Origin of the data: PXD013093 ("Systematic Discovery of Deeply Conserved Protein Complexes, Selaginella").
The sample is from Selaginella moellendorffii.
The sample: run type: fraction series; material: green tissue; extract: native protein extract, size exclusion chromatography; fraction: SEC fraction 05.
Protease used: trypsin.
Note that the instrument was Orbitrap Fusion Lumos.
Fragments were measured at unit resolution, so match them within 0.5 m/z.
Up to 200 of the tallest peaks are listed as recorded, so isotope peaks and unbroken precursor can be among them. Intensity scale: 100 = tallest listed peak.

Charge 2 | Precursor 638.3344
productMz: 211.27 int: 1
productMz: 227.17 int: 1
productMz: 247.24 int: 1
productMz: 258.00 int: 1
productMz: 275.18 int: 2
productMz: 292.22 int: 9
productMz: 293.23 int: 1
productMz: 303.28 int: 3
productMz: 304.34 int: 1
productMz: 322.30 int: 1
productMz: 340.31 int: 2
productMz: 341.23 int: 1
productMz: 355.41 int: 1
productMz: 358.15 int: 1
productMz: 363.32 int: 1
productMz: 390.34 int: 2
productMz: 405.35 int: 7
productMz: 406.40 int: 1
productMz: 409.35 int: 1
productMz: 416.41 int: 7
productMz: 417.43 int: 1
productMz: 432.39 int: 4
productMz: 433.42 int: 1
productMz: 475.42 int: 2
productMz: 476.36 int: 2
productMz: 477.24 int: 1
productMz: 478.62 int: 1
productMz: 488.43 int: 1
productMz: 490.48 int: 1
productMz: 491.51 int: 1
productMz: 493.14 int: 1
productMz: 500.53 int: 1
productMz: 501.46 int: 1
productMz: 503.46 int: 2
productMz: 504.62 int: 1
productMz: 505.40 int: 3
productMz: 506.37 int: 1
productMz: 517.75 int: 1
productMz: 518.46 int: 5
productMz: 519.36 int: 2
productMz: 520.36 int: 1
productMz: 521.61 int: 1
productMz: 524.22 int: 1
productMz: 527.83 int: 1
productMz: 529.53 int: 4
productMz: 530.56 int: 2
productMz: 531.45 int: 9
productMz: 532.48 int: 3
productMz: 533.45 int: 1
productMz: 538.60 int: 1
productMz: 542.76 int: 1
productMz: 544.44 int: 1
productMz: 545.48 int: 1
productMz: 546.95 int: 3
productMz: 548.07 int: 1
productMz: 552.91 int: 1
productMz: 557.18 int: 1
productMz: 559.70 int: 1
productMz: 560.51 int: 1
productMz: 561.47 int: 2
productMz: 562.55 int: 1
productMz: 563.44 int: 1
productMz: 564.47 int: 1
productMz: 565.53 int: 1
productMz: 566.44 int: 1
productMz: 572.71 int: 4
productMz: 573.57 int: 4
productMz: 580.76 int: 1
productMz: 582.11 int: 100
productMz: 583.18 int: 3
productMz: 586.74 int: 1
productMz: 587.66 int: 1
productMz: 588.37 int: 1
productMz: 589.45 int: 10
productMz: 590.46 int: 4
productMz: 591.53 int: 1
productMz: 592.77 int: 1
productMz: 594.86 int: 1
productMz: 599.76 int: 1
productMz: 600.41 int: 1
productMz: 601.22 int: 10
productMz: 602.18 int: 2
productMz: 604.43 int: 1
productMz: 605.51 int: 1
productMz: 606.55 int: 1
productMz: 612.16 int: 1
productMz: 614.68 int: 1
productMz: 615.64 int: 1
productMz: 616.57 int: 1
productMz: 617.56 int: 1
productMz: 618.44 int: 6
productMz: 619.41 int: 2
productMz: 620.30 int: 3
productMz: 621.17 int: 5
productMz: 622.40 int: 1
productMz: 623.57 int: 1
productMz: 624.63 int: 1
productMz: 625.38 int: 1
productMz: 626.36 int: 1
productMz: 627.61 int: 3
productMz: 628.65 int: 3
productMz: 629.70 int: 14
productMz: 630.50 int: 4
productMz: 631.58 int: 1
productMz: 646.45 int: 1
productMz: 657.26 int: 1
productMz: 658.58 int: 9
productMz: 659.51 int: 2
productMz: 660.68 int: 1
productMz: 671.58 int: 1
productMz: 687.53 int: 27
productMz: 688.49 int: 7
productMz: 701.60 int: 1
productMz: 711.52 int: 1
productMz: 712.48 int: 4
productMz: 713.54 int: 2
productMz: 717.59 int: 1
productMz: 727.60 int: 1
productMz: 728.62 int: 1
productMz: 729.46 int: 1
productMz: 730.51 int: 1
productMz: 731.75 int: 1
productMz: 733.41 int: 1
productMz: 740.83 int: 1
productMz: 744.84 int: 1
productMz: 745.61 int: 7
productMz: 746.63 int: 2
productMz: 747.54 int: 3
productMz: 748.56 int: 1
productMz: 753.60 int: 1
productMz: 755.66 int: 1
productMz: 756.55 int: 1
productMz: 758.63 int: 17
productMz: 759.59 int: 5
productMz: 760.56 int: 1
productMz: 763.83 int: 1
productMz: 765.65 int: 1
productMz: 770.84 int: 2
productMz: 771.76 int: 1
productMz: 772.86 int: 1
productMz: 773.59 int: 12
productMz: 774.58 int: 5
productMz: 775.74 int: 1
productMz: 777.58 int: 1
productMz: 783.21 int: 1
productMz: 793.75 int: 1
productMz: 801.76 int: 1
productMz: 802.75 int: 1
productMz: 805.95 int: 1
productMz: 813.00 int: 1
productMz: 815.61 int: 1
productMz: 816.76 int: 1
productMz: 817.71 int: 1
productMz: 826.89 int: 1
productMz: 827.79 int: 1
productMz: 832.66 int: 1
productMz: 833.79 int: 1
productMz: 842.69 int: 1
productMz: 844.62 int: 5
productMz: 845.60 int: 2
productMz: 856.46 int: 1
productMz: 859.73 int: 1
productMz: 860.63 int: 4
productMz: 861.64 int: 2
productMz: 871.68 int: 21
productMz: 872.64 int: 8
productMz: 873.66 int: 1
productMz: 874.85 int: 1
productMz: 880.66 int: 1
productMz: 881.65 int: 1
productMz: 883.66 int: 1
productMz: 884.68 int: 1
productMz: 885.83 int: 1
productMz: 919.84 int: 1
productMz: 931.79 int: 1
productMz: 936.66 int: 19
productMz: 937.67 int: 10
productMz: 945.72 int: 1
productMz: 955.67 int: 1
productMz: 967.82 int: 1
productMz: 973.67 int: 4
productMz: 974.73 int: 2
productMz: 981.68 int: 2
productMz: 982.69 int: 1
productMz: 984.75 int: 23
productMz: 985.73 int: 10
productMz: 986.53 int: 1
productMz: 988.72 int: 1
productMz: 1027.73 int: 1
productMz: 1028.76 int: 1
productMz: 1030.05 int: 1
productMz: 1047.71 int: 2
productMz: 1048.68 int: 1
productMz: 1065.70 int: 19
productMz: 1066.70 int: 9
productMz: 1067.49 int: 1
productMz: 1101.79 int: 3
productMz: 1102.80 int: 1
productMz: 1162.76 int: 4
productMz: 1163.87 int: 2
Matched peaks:
303.28 y(2)
416.41 y(3)
529.53 y(4)
658.58 y(5)
773.59 y(6)
936.66 y(7)
1065.70 y(8)
1162.76 y(9)
582.11 y(9) 2+
340.31 b(3)
503.46 b(4)
618.44 b(5)
747.54 b(6)
860.63 b(7)
973.67 b(8)
1101.79 b(9)
475.42 a(4)
629.70 prec-H2O 2+
417.43 y(3) iso1
504.62 b(4) iso1
530.56 y(4) iso1
619.41 b(5) iso1
659.51 y(5) iso1
748.56 b(6) iso1
774.58 y(6) iso1
861.64 b(7) iso1
937.67 y(7) iso1
974.73 b(8) iso1
1066.70 y(8) iso1
1102.80 b(9) iso1
1163.87 y(9) iso1
Proposed sequence: LPEYDEIIQR
Confidence: 99%
Modified residues: none | Formula: C57H90N14O19 | Calculated monoisotopic mass: 1274.6507 Da | Precursor mass error: +2.8 ppm | Bond coverage: 9 of 9 | Observed mass: 1274.654 Da | Termini: one end was not made by the enzyme | Order not shown by the fragments: none